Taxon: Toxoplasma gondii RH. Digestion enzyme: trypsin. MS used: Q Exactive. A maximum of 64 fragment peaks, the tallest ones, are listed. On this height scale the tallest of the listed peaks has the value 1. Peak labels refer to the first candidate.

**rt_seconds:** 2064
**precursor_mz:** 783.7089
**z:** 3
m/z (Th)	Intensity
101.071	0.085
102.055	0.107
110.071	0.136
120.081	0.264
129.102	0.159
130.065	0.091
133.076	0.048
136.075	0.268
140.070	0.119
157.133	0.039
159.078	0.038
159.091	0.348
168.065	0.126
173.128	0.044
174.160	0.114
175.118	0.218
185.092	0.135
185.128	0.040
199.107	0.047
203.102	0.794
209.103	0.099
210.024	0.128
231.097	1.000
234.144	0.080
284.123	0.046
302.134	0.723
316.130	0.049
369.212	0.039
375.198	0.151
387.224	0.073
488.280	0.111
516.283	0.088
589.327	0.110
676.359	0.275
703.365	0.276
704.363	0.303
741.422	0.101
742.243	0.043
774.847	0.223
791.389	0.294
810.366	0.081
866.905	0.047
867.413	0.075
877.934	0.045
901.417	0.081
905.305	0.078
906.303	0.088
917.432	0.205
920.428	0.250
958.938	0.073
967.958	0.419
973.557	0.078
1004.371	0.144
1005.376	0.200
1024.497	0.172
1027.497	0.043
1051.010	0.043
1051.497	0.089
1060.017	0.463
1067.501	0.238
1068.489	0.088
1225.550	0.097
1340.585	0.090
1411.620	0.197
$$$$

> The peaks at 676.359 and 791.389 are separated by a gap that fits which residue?
Delta = 115.030; match: aspartate (D) (residue mass 115.027).

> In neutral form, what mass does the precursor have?
First m/z − 1.00728, then × 3: 2348.105 Da.

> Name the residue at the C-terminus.
That is arginine (R).

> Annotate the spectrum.
Imm-E 102.055, Imm-H 110.071, Imm-F 120.081, int AL-CO 157.133, int SA 159.078, y1 175.118, int AL 185.128, a2 203.102, int AH 209.103, b2 231.097, b3-H2O 284.123, b3 302.134, y3 375.198, int ALTT 387.224, y4 488.280, y5 589.327, y6 676.359, y14++ 774.847, y7 791.389, y15++ 810.366, y16++ 866.905, y16++ isotope 867.413, y17++ 917.432, y8 920.428, y18-H2O++ 958.938, y18++ 967.958, y19++ 1024.497, y20-H2O++ 1051.010, y20-NH3++ 1051.497, y20++ 1060.017, y9 1067.501, y12 1340.585, y13 1411.620

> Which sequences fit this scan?
TEALTTLAHADSAFEDSTLAER, probability 99%

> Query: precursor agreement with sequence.
The calculated m/z comes out at 783.7117, for an error of -3.5 ppm.

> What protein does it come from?
Signal recognition particle subunit SRP68 (BN1205_076480, A0A0F7UWW5), residues 348 to 369.